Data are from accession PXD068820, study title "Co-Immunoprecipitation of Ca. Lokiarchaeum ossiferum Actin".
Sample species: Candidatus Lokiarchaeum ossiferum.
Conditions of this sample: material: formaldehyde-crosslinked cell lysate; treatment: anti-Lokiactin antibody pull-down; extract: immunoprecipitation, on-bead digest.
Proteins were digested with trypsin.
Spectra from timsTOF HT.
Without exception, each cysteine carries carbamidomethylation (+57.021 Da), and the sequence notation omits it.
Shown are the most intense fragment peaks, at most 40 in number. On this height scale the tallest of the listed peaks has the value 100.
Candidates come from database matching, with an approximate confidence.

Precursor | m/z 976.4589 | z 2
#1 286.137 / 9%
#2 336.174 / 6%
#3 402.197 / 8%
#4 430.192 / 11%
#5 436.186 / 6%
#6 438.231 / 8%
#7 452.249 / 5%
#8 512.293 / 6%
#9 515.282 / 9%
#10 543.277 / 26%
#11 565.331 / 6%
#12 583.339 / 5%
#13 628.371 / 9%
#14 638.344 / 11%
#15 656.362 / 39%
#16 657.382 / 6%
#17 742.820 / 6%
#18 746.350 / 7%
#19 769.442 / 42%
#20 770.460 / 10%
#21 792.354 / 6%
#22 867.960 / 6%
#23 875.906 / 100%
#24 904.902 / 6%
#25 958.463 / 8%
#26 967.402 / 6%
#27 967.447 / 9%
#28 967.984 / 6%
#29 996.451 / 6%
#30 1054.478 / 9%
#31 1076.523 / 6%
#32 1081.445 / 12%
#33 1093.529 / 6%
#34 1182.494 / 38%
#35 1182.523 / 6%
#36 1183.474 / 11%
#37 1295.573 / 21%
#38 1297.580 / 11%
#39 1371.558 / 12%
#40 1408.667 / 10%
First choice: GSDAVLLITDSSLENCEK selected as M+1
Estimated confidence: more likely than not, 75%
Other candidates: -
Annotated peaks: {"y3": 436.19, "y6": 792.35, "y9": 1081.45, "y10": 1182.49, "y11": 1295.57, "y12": 1408.67, "b5": 430.19, "b6": 543.28, "b7": 656.36, "b8": 769.44, "b7-H2O": 638.34, "a5": 402.20, "a6": 515.28, "a7": 628.37, "p-NH3²⁺": 967.45}